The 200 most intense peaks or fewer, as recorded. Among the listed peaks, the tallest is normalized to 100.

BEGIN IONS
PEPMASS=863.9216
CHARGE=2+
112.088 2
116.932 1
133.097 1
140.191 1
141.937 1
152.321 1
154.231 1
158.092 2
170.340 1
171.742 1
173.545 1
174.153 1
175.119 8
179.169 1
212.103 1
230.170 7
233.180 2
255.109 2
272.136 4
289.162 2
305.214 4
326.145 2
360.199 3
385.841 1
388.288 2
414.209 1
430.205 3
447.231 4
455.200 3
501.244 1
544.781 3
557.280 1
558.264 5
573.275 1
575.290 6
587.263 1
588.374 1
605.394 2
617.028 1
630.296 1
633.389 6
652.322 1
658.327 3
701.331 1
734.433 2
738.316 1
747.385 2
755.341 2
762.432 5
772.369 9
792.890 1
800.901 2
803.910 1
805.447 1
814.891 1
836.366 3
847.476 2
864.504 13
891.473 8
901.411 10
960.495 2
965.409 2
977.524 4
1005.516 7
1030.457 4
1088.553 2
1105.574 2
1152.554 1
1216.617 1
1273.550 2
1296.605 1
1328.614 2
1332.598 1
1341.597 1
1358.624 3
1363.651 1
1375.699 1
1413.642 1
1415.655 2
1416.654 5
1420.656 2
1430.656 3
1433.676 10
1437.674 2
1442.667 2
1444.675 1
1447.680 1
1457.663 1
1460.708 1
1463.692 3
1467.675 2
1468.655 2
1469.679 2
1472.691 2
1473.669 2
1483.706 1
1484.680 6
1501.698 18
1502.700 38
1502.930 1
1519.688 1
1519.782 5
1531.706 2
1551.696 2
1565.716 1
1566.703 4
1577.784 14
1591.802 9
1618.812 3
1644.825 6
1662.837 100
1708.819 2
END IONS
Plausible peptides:
  (ac)-TGK(tmtpro)EENM(ox)QSANR | very high
Calculated monoisotopic mass: 1725.8277 Da
Explained intensity: 27%
Species: Mus musculus
Order not shown by the fragments: T1-K3
Peak labels: y8-CH4SO = 901.411; y7-CH4SO = 772.369; y1 = 175.119; b5 = 891.473; b6 = 1005.516; b3 = 633.389; y5 = 575.290; b4 = 762.432; y5-NH3 = 558.264; y11-CH4SO = 1519.782; a6 = 977.524; y9-CH4SO = 1030.457; tag ion = 305.214; y2-NH3 = 272.136; y4 = 447.231; y3 = 360.199; y6-CH4SO = 658.327; y7 = 836.366; y4-NH3 = 430.205; y1-NH3 = 158.092; y2 = 289.162; b7-CH4SO = 1088.553; imm(R-NH3) = 112.088; a3 = 605.394; y8 = 965.409; b10-H2O = 1420.656; a4 = 734.433; b7 = 1152.554; b8-CH4SO = 1216.617; y5-H2O = 557.280

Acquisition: Organism(s): Mus musculus. Recorded for this sample: strain: C57BL/6J; genotype: wild type; mixed in run: ages 6, 15, 24 and 30 months. Cleaved with trypsin. The data come from Orbitrap Fusion Lumos.